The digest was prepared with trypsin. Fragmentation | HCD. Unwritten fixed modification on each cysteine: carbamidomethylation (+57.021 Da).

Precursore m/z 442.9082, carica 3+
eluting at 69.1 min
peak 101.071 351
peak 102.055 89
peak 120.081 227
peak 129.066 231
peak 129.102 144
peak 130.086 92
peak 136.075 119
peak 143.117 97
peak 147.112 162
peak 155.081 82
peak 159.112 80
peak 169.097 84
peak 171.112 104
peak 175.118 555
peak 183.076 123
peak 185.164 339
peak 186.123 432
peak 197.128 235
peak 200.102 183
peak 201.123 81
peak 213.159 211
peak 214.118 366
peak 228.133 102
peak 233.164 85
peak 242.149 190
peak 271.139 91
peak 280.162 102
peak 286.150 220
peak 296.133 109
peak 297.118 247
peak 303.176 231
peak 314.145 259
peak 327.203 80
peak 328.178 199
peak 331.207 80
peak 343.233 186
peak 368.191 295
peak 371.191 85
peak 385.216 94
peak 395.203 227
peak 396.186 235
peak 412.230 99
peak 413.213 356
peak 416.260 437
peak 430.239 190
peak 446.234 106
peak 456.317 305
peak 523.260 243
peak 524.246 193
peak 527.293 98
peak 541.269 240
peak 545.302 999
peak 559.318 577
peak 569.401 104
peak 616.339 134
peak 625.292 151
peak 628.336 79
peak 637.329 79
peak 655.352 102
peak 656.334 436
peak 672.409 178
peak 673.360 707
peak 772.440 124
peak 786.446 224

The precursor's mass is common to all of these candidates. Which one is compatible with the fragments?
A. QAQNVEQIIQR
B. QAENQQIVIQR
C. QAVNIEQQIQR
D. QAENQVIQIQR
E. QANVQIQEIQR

E. Matched b and y ions: 6 for A, 4 for B, 6 for C, 4 for D and 10 for E.

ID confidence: confident
Fragment assignments: 175.118 is y1, 303.176 is y2, 416.260 is y3, 545.302 is y4, 673.360 is y5, 786.446 is y6, 200.102 is b2, 314.145 is b3, 413.213 is b4, 541.269 is b5, 527.293 is y4-H2O, 655.352 is y5-H2O, 656.334 is y5-NH3, 328.178 is y5-H2O^2+, 385.216 is y6-NH3^2+, 183.076 is b2-NH3, 296.133 is b3-H2O, 297.118 is b3-NH3, 395.203 is b4-H2O, 396.186 is b4-NH3, 523.260 is b5-H2O, 524.246 is b5-NH3, 637.329 is b6-NH3, 101.071 is a1, 286.150 is a3, 186.123 is NV-CO internal, 214.118 is NV internal, 228.133 is VQ internal, 242.149 is QI internal, 371.191 is IQE internal, 102.055 is Imm-E